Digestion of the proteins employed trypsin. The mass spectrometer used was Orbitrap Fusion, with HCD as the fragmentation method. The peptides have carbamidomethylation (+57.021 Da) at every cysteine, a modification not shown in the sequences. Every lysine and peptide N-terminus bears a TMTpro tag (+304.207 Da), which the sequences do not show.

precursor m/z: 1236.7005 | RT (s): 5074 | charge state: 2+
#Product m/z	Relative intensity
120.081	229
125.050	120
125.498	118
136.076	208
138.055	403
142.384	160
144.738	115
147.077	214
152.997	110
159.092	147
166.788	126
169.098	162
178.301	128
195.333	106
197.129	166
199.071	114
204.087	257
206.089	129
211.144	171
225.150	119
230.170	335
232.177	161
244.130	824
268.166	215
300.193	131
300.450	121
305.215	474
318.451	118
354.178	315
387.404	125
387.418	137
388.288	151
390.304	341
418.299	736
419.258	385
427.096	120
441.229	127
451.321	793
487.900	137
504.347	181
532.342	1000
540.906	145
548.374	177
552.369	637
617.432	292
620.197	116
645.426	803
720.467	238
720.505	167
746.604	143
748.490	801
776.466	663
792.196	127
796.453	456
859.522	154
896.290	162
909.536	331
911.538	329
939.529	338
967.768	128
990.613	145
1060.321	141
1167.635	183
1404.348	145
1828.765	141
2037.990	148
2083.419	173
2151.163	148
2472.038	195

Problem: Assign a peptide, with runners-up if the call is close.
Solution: LNLMYIDSIDLEPVTK 0.99

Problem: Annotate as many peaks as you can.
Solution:
532.342 → b2
645.426 → b3
748.490 → y4
451.321 → y1
418.299 → b1
776.466 → b4
552.369 → y2
305.215 → cleaved tag
390.304 → a1
939.529 → b5
911.538 → a5
617.432 → a3
136.076 → Imm-Y
1167.635 → b7
504.347 → a2
197.129 → int. PV
859.522 → y5-H2O
990.613 → y6

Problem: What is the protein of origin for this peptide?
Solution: CTP synthase 2 (Ctps2, Q5U2N0), residues 332 to 347.

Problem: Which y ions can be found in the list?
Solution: y1, y2, y4 and y6.

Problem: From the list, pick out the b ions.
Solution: b1, b2, b3, b4, b5 and b7.

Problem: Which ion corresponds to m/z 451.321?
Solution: The ion observed at m/z 451.321 is y1. It represents the last residue (K), charge 1+.